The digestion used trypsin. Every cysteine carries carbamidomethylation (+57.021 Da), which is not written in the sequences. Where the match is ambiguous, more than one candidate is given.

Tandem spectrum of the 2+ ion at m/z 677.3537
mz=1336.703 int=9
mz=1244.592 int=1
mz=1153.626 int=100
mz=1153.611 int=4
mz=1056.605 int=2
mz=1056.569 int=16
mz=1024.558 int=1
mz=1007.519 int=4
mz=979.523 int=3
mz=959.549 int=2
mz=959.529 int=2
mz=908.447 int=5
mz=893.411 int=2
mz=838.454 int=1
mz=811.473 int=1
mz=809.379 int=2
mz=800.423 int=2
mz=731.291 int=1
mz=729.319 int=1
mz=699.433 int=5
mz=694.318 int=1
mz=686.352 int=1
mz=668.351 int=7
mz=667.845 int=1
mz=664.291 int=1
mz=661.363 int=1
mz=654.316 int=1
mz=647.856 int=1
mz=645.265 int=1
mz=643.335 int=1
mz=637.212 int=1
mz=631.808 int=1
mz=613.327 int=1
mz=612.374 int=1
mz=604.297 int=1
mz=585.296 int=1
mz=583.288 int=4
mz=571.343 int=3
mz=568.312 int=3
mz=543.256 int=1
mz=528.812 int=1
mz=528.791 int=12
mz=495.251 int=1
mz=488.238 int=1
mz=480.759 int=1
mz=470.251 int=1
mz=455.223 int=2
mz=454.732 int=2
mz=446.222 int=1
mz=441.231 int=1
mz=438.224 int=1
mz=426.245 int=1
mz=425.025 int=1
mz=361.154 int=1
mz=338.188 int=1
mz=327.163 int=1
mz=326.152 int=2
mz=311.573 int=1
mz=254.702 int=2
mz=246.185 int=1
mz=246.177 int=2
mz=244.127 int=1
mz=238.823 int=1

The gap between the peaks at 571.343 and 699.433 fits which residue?
Observed 128.090, residue mass 128.095, matched to lysine (K).

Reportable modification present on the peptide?
No, there is none to report.

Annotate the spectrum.
246.185 y2 +VK, 571.343 y5 +PEV, 699.433 y6 +K, 959.529 y8 +ME, 1056.569 y9 +P, 528.791 y9++, 1153.626 y10 +P, 604.297 b11++, 568.312 y10-H2O++, 668.351 precursor-H2O++, 326.152 int. PPM, 583.288 int. PPMEK

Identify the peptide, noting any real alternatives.
  EAPPMEKPEVVK [confident]

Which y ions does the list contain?
y2, y5, y6, y8, y9 and y10.